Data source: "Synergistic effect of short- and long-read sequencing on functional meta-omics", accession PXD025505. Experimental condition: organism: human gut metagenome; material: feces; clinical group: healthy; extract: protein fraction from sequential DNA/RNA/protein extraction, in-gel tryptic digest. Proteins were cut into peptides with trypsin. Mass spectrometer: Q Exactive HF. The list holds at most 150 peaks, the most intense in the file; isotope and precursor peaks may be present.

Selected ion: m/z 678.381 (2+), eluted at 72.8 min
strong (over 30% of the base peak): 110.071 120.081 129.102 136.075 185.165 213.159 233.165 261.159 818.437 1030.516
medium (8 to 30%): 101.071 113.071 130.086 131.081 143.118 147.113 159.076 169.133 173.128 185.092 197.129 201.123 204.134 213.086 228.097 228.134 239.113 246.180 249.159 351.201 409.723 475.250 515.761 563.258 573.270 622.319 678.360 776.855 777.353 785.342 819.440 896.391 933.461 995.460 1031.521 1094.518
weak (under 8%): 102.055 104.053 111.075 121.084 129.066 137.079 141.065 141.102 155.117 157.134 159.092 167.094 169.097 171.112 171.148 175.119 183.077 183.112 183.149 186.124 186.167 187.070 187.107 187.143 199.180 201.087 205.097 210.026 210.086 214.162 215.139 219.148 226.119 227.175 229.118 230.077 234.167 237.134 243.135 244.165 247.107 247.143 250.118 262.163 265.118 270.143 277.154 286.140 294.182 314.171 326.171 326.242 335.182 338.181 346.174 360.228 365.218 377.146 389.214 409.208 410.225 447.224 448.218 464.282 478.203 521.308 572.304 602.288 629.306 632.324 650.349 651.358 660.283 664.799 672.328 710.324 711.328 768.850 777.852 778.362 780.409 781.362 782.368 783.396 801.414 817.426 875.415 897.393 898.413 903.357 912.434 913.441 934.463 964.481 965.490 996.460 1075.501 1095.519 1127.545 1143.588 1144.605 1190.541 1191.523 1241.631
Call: VILPDPVFNDVK (confidence 0.99)
Mods: none
Theoretical neutral mass: 1354.7497 Da
Intensity explained: 40%
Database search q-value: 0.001
Precursor neutral mass: 1354.747 Da
Interpreted peaks:
ion	m/z
F immonium	120.081
F immonium isotope	121.084
y_1-H2O	129.102
y_1-NH3	130.086
y_1	147.113
a_2	185.165
a_2 isotope	186.167
b_2	213.159
b_2 isotope	214.162
y_2	246.180
int(LPD)	326.171
b_3	326.242
int(FND)	377.146
int(PDPV)	409.208
y_7++	409.723
y_7++ isotope	410.225
y_4	475.250
y_9++	515.761
y_10++	572.304
y_5	622.319
int(PVFNDV)	672.328
y_7-NH3	801.414
y_7	818.437
y_7 isotope	819.440
y_8	933.461
y_8 isotope	934.463
y_9	1030.516
y_9 isotope	1031.521
Likely co-fragmented peptide: ASSLYTVHTPVPAGHDYFDEGLFGK (4+, m/z 677.83): b_2 159.076, y_2 204.134, y_3 351.201, y_4 464.282, y_5 521.308, y_6 650.349, y_9 1075.501